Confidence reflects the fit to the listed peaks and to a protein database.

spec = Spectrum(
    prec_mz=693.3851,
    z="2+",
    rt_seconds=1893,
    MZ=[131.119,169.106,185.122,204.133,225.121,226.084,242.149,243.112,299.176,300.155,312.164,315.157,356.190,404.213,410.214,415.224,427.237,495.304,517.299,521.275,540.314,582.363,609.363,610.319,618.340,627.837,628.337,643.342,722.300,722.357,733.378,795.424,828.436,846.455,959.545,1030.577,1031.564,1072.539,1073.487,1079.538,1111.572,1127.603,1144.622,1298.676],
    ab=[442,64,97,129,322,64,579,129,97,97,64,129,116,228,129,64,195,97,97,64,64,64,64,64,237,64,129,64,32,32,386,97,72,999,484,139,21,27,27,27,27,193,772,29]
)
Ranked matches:
1. IQNAILDTIAEGK - 99%
PTMs: none
Molecular formula: C60H104N16O21
Matched intensity: 72%
Source protein: Isocitrate dehydrogenase [NAD] catalytic subunit 5, mitochondrial (LOC101507911, A0A1S2Y2N5)
Organism: Cicer arietinum
Neutral mass: 1384.756 Da
Residues the ladder does not order: I1-Q2, A10-E11, G12-K13
Fragment annotation: y2 = 204.13 | y4 = 404.21 | y5 = 517.30 | y6 = 618.34 | y7 = 733.38 | y8 = 846.46 | y9 = 959.55 | y10 = 1030.58 | y11 = 1144.62 | b2 = 242.15 | b3 = 356.19 | b4 = 427.24 | b5 = 540.31 | y8-18 = 828.44 | y8-17^2 = 415.22 | y11-17 = 1127.60 | y12-18^2 = 627.84 | y12-17^2 = 628.34 | b2-17 = 225.12

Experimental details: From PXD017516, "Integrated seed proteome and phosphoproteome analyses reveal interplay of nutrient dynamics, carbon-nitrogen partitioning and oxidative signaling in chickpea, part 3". Taxon: Cicer arietinum. Proteins were proteolysed with trypsin. MS/MS acquired on TripleTOF 6600.